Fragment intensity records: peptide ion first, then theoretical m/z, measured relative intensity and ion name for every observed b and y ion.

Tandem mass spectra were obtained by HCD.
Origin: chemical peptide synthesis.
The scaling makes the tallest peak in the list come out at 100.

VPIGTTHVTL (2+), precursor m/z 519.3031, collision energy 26
938.5306 <11> = y9
841.4778 <22> = y8
805.4567 <14> = b8
728.3937 <26> = y7
706.3882 <18> = b7
671.3723 <2> = y6
570.3246 <2> = y5
469.7689 <100> = y9²⁺
469.2769 <2> = y4
453.7558 <23> = b9²⁺
421.2425 <3> = y8²⁺
403.2320 <11> = b8²⁺
367.2340 <2> = b4
353.6978 <16> = b7²⁺
332.2180 <2> = y3
310.2125 <5> = b3
233.1496 <21> = y2
197.1284 <16> = b2
132.1019 <2> = y1

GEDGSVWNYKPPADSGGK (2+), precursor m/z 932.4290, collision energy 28
1516.6703 <4> = b14
1418.7063 <2> = y13
1401.6433 <1> = b13
1319.6378 <16> = y12
1233.5535 <2> = b11
1136.5007 <3> = b10
1133.5586 <13> = y11
1019.5156 <10> = y10
1008.4058 <6> = b9
856.4523 <15> = y9
845.3424 <2> = b8
839.3970 <6> = y16²⁺
781.8835 <8> = y15²⁺
753.3728 <2> = y14²⁺
731.2995 <4> = b7
728.3574 <100> = y8
709.8568 <5> = y13²⁺
660.3226 <9> = y12²⁺
631.3046 <8> = y7
567.2829 <1> = y11²⁺
545.2202 <4> = b6
534.2518 <1> = y6
463.2147 <5> = y5
446.1518 <4> = b5
359.1198 <2> = b4
348.1878 <15> = y4
302.0983 <2> = b3
261.1557 <4> = y3
204.1343 <2> = y2
187.0713 <2> = b2
147.1128 <2> = y1

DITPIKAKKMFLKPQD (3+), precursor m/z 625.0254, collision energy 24
878.4440 <11> = y7
822.9789 <67> = y14²⁺
772.4551 <100> = y13²⁺
747.4036 <11> = y6
563.8363 <22> = b10²⁺
503.7731 <22> = y8²⁺
498.3160 <22> = b9²⁺
359.1561 <22> = y3
330.1660 <22> = b3
229.1183 <33> = b2

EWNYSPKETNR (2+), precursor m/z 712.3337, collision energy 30
1108.5382 <46> = y9
994.4952 <31> = y8
831.4319 <77> = y7
744.3999 <100> = y6
647.8124 <27> = y10²⁺
554.7727 <38> = y9²⁺
519.2521 <15> = y4
497.7513 <4> = y8²⁺
430.1721 <23> = b3
416.2196 <4> = y7²⁺
390.2096 <15> = y3
316.1292 <19> = b2
175.1190 <8> = y1

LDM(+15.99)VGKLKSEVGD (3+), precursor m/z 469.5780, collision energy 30
1031.5731 <5> = y10
932.5048 <15> = y9
747.3883 <13> = y7
647.3214 <100> = y12²⁺
634.3043 <6> = y6
608.8339 <5> = b11²⁺
589.8079 <26> = y11²⁺
559.2997 <9> = b10²⁺
516.2902 <10> = y10²⁺
494.7784 <12> = b9²⁺
466.7560 <8> = y9²⁺
376.1537 <32> = b3
290.1347 <11> = y3
229.1183 <22> = b2
191.0663 <68> = y2
134.0448 <97> = y1